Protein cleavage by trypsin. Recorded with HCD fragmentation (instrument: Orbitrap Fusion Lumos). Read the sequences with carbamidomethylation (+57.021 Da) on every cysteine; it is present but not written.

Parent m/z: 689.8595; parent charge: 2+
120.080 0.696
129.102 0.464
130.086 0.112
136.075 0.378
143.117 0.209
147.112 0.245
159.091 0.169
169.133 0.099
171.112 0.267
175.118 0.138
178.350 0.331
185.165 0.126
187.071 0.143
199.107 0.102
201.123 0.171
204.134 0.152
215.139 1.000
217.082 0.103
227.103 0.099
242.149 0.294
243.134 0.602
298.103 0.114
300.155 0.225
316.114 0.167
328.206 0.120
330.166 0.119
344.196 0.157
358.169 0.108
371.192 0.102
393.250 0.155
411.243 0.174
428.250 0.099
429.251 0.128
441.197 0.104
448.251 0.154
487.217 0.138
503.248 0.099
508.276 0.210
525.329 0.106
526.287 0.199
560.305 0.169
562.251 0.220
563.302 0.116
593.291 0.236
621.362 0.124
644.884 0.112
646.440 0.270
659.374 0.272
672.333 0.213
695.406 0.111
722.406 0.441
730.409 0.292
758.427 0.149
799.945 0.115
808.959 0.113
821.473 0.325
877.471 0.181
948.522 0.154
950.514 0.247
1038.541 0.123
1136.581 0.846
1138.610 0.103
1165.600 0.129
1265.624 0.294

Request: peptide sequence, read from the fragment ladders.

Precursor neutral mass is 1377.704 Da (m/z 689.8595, charge state 2+).

y ions in order from the C-terminus, measured from water plus a proton (19.018):
y1 147.112: +128.094 = K
y3 393.250: +246.138 = a gap that could be F + V
y4 508.276: +115.026 = D
y5 621.362: +113.086 = L/I
y6 722.406: +101.044 = T
y7 821.473: +99.067 = V
y8 950.514: +129.041 = E
y ion 1136.581: +186.067 = a gap that could be W, or A + D, or E + G
y ion 1265.624: +129.043 = E
Final y -> MH+: 113.09 = L/I

Start at 1.007 (a proton) and follow the b series from the N-terminus:
b2 243.134: +242.127 = a gap that could be E + L/I, or K + N
b3 300.155: +57.021 = G

Between the cleavages of b 300.155 and y 950.514, by the precursor mass: 129.05 = E

Combined: LEGEEVTLD<gap 246.138>K. These steps give only the mass of each gap. Any L could be I.

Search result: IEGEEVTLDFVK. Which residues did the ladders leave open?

FV accounts for the 246.138 gap (calc. 246.137).
Peptide mass: 1377.703 Da (calculated).

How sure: very strong
Peak assignments: Imm-F = 120.080; y1-H2O = 129.102; y1-NH3 = 130.086; y1 = 147.112; int(EG) = 187.071; int(VT) = 201.123; a2 = 215.139; b2 = 243.134; int(EGE-H2O) = 298.103; b3 = 300.155; int(EGE) = 316.114; int(EVT) = 330.166; y3 = 393.250; y7 2+ = 411.243; y4 = 508.276; y5 = 621.362; y6 = 722.406; y7 = 821.473; y8 = 950.514; y10 = 1136.581; y11 = 1265.624